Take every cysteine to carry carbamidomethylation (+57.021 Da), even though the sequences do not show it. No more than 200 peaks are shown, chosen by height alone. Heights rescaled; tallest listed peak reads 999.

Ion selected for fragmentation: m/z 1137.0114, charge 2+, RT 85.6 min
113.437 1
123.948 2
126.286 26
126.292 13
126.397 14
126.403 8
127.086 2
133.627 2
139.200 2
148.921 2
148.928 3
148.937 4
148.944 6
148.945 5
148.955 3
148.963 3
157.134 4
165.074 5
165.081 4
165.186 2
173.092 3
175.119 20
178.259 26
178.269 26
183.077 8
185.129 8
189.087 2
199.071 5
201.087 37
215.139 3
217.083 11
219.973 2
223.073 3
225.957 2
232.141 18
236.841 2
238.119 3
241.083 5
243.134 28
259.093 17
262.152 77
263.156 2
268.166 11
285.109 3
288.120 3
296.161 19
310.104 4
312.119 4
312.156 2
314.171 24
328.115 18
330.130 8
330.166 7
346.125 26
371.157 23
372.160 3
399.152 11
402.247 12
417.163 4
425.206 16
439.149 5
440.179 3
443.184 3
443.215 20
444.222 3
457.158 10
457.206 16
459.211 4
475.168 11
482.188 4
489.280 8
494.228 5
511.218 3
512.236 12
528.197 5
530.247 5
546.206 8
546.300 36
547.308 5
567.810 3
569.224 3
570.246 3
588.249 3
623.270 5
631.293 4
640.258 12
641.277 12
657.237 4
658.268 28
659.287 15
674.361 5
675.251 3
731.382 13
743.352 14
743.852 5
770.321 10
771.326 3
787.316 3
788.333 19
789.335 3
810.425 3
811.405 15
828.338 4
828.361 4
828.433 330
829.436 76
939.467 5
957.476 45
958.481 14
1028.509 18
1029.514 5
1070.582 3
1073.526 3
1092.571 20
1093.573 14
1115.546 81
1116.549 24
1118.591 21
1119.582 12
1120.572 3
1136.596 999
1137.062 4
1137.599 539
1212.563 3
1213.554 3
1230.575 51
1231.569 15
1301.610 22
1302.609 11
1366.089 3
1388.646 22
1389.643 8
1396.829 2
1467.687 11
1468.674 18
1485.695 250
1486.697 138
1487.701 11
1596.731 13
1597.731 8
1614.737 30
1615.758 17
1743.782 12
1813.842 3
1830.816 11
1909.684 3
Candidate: EALESEEPSADSAEPGQGSGLGR
Posterior probability: 99%
Modified residues: none | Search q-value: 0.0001 | From protein: Probable transcriptional regulator protein, MerR family (RHE_CH00094, Q2KE16) | Location: 73-95 | Observed mass: 2272.008 Da | Stretches of unproven order: E1-A2, G20-L21
What each peak is: 157.134 (internal AL-CO) | 173.092 (a2) | 175.119 (y1) | 183.077 (b2-H2O) | 185.129 (internal AL) | 189.087 (internal ES-CO) | 199.071 (internal ES-H2O) | 201.087 (b2) | 215.139 (internal LE-CO) | 217.083 (internal ES) | 232.141 (y2) | 241.083 (internal EE-H2O) | 243.134 (internal LE) | 259.093 (internal EE) | 288.120 (internal SAE) | 296.161 (b3-H2O) | 312.156 (internal LES-H2O) | 314.171 (b3) | 328.115 (internal ESE-H2O) | 330.166 (internal LES) | 346.125 (internal ESE) | 371.157 (internal PSAD) | 372.160 (internal PSAD+i) | 402.247 (y4) | 425.206 (b4-H2O) | 443.215 (b4) | 444.222 (b4+i) | 459.211 (internal LESE) | 475.168 (internal ESEE) | 489.280 (y5) | 512.236 (b5-H2O) | 530.247 (b5) | 546.300 (y6) | 547.308 (y6+i) | 631.293 (a6) | 641.277 (b6-H2O) | 659.287 (b6) | 674.361 (y7) | 731.382 (y8) | 743.352 (y16²⁺) | 743.852 (y16²⁺+i) | 770.321 (b7-H2O) | 771.326 (b7-H2O+i) | 788.333 (b7) | 789.335 (b7+i) | 810.425 (y9-H2O) | 811.405 (y9-NH3) | 828.433 (y9) | 829.436 (y9+i) | 939.467 (y10-H2O) | 957.476 (y10) | 958.481 (y10+i) | 1028.509 (y11) | 1029.514 (y11+i) | 1115.546 (y12) | 1116.549 (y12+i) | 1212.563 (y13-H2O) | 1213.554 (y13-NH3) | 1230.575 (y13) | 1231.569 (y13+i) | 1301.610 (y14) | 1302.609 (y14+i) | 1388.646 (y15) | 1389.643 (y15+i) | 1467.687 (y16-H2O) | 1468.674 (y16-NH3) | 1485.695 (y16) | 1486.697 (y16+i) | 1487.701 (y16+2i) | 1596.731 (y17-H2O) | 1597.731 (y17-H2O+i) | 1614.737 (y17) | 1743.782 (y18) | 1830.816 (y19)

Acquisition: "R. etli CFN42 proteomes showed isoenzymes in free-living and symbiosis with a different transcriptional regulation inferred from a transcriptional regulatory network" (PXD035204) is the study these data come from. Sample organism: Rhizobium etli CFN 42. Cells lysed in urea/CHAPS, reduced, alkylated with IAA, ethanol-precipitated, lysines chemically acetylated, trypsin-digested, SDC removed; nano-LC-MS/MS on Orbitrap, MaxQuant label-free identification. Conditions of this sample: strain: CFN42; material: free-living cells; setting: free-living culture; time: 6 h growth; medium: minimal medium with ammonium chloride and succinate. The digesting enzyme was trypsin. Spectra were acquired by HCD fragmentation; the instrument was LTQ.